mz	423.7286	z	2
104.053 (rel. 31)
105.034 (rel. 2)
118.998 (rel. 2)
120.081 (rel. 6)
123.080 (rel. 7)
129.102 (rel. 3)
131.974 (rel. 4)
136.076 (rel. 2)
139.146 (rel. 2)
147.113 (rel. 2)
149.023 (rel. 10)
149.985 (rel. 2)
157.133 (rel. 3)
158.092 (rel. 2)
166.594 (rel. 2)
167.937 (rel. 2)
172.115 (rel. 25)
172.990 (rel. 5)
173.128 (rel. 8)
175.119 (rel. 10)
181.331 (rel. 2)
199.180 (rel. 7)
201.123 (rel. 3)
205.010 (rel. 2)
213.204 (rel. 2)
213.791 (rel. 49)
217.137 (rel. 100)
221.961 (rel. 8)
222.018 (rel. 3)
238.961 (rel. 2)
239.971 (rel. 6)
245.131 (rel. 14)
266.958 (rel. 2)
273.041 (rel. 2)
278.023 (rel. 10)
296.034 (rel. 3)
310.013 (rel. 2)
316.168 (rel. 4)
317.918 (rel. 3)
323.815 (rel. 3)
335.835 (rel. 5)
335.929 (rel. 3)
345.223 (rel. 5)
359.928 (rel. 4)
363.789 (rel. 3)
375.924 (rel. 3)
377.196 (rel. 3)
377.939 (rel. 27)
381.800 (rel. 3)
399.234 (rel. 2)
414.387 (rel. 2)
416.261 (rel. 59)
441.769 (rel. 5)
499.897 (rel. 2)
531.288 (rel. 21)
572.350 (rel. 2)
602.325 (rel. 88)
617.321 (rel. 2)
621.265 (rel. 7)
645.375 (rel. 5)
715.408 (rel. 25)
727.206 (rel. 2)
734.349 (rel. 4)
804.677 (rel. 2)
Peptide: MLADAGLR (prob. 99%)
Modified residues: none
Elemental formula: C35H63N11O11S
Calculated monoisotopic mass: 845.4429 Da
Mass error: -0.3 ppm
Explained intensity: 56%
Cleavages seen: 6 of 7
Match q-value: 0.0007
From protein: Sll0735 protein (sll0735, P74630)
Location: 199-206
Protein's organism: Synechocystis sp.
Residues the ladder does not order: G6-L7
Fragment assignments:
- 104.053: immonium M
- 158.092: y1-NH3
- 175.119: y1
- 217.137: a2
- 245.131: b2
- 316.168: b3
- 345.223: y3
- 399.234: y4-NH3
- 416.261: y4
- 531.288: y5
- 602.325: y6
- 715.408: y7

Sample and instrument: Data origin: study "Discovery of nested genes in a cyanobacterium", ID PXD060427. The material is from Synechocystis sp. PCC 6803. Recorded for this sample: strain: PCC 6803 wild type; material: cells; genotype: wild type carrying rhamnose-inducible FLAG-tagged protein plasmid; medium: CD medium, high-density cultivation; time: 24 h after rhamnose induction; extract: anti-FLAG co-immunoprecipitation eluate. Digestion enzyme: trypsin. MS/MS acquired on Q Exactive HF. These are deconvoluted peaks, so an ion of higher charge, the precursor included, can appear at its 1+ m/z.